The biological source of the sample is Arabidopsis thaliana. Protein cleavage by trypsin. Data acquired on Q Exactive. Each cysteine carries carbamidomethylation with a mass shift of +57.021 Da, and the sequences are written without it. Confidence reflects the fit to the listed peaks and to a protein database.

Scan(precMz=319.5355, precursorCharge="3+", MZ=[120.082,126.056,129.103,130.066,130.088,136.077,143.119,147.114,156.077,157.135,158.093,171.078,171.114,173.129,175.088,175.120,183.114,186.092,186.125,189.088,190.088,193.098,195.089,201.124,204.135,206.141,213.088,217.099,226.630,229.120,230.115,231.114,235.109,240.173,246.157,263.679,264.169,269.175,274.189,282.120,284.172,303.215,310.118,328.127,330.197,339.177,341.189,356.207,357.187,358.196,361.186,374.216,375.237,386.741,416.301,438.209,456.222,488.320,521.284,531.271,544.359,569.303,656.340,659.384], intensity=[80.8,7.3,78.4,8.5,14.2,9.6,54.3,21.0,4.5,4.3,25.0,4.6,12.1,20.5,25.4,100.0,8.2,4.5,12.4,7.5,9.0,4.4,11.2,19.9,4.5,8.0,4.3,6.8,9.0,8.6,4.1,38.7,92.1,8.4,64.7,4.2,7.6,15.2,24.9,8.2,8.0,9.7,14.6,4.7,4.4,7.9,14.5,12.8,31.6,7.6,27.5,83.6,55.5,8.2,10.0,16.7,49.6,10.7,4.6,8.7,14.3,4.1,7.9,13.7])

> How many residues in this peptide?
8 residues in total.

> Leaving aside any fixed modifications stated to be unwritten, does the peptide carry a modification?
No.

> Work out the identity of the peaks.
175.120 = y1 +R, 274.189 = y2 +V, 375.237 = y3 +T, 488.320 = y4 +L, 129.103 = b2(2+) +KK, 158.093 = y1-NH3, 240.173 = b2-NH3, 226.630 = b4-NH3(2+)

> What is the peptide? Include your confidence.
KKPDLTVR - almost certain, 98%

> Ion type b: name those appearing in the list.
b2.